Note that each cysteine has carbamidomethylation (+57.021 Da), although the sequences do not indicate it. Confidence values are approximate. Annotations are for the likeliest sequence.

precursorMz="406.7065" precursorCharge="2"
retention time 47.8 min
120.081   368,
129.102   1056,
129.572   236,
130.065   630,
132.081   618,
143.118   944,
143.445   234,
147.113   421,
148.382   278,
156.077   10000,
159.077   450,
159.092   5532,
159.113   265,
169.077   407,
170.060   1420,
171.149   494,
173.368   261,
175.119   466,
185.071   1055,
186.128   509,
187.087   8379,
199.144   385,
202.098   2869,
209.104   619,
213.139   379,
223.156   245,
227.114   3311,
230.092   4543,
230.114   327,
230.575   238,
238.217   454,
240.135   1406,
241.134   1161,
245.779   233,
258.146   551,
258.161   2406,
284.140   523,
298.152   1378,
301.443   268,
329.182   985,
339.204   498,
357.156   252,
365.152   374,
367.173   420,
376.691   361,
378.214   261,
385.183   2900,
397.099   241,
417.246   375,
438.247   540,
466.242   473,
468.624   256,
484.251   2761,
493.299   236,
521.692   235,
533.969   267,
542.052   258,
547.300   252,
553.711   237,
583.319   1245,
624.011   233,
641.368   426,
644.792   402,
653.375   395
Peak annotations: y1+ at 156.08; y2+ at 227.11; y3+ at 298.15; y4+ at 385.18; y5+ at 484.25; y6+ at 583.32; b1+ at 230.09; y2-H2O+ at 209.10; y4-H2O+ at 367.17; y5-H2O+ at 466.24; a1+ at 202.10; SA internal at 159.08; VV-CO internal at 171.15; VV internal at 199.14; SAA internal at 230.11; VSA-H2O internal at 240.14; VSA internal at 258.15; VSAA internal at 329.18; W immonium at 159.09
First choice: (carb)-WVVSAAH - 99%
Modifications: carbamylation on the N-terminus; Formula: C37H53N11O10; Mass error: +0.9 ppm; Bonds covered: 6 of 6; Observed mass: 811.398 Da

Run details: Species: Homo sapiens. Experimental condition: clinical group: histologically normal; time: adult; material: natural killer cells; extract: basic reversed-phase peptide fractionation; method: basic reversed-phase fractionation, LTQ Orbitrap Elite; fraction: 07. Precursors were fragmented using HCD.